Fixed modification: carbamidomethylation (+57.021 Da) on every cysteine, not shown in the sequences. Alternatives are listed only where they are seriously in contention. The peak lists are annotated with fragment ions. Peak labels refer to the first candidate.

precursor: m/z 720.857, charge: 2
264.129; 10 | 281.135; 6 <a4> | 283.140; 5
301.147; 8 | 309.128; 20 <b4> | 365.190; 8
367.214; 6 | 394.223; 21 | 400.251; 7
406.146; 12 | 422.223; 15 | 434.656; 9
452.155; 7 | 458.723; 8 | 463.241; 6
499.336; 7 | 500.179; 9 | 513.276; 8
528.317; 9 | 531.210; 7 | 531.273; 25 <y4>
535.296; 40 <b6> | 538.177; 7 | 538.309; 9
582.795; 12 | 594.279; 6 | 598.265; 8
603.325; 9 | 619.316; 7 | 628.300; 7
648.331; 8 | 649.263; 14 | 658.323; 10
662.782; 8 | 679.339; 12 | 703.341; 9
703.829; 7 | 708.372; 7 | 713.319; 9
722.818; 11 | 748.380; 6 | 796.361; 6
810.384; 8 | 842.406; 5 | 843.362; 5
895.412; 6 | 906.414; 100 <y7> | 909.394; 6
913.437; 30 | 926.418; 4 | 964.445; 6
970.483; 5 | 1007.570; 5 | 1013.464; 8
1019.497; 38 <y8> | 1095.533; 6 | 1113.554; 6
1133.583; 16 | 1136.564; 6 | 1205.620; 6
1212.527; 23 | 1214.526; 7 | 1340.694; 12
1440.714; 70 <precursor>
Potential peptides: {"GGGHILPYDQPMR": 0.90}
Mods: none
Intensity explained: 37%
Bonds covered: 4 of 12
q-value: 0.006
Protein's organism: Mus musculus
Observed mass: 1439.699 Da

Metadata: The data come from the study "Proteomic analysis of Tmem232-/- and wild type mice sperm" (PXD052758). The biological material was derived from Mus musculus. Experimental condition: material: sperm from caudal epididymis; time: 8 weeks old; multiplexed genotypes: Tmem232 knockout and wild type. Digested with trypsin. Tandem mass spectra were obtained on timsTOF Pro. Peaks come from MaxQuant's processed lists, in which most multiply charged fragments are given as 1+.